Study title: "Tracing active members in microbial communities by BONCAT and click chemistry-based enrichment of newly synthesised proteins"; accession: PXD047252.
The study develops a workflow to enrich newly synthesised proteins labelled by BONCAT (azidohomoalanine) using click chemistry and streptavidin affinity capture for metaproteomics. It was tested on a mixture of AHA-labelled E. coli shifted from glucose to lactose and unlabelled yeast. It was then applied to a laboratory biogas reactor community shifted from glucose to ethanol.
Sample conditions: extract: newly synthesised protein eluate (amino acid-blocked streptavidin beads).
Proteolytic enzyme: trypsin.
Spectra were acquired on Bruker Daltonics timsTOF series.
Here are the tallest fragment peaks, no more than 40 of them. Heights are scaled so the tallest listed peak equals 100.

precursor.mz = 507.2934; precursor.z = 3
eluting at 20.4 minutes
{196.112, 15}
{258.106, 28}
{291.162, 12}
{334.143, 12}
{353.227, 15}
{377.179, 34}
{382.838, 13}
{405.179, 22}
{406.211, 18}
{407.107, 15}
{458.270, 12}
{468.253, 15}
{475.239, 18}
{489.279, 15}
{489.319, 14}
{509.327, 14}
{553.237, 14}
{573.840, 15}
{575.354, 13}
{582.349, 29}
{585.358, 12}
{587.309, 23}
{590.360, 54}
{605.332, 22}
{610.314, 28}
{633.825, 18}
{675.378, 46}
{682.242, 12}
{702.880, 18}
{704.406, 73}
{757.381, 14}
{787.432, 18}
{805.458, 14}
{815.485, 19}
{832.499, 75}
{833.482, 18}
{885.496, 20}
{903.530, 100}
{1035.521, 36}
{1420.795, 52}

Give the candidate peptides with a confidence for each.
#1 VAADFLAKNTSVKR - secure

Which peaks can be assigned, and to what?
258.106 is internal AAD, 405.179 is internal AADF, 489.319 is y4+, 573.840 is y10-NH3++, 582.349 is y10++, 590.360 is y5+, 675.378 is y12++, 704.406 is y6+, 815.485 is y7-NH3+, 832.499 is y7+, 903.530 is y8+, 1420.795 is y13+

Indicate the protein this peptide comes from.
Aspartate aminotransferase (aspC, P00509, Escherichia coli), residues 109 to 122.